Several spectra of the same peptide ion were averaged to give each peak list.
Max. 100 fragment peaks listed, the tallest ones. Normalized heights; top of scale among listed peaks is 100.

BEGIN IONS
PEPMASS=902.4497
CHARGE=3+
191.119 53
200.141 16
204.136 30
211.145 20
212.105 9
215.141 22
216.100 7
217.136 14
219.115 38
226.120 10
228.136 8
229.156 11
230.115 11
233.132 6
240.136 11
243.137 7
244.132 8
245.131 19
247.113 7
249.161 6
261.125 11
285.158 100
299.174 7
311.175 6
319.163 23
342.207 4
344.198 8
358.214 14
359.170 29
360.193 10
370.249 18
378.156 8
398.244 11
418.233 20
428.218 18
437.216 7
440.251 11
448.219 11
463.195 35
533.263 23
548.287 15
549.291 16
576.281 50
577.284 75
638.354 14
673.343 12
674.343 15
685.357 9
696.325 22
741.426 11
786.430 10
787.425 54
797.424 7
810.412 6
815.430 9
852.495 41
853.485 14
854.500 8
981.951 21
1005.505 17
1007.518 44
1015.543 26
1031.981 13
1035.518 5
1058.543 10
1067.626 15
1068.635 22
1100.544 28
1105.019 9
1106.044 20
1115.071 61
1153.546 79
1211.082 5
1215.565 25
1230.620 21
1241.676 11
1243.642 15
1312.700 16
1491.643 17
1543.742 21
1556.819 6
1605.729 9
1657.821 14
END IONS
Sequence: AFTGVGGTPLF(deam)IEKADGAYLYDVDGK
Match confidence: 0.90
Modifications: deamidation on F11; Chemical formula: C125H185N27O40; Theoretical neutral mass: 2704.3272 Da; Matched intensity: 20%; Bonds covered: 9 of 25; Protein's organism: Escherichia coli; Residues the ladder does not order: A1-F2, T3-G7, T8-I12, E13-A15, G17-L20, Y21-D22, G25-K26
Assigned peaks: 191.119 a2, 204.136 y2, 216.100 int. GGT, 219.115 b2, 319.163 y3, 359.170 b4-H2O, 418.233 y4, 673.343 b8-H2O, 696.325 y6, 1058.543 y19 2+, 1100.544 y10, 1215.565 y11, 1543.742 y14

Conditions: The sample was prepared from Escherichia coli. Which fragmentation method? HCD.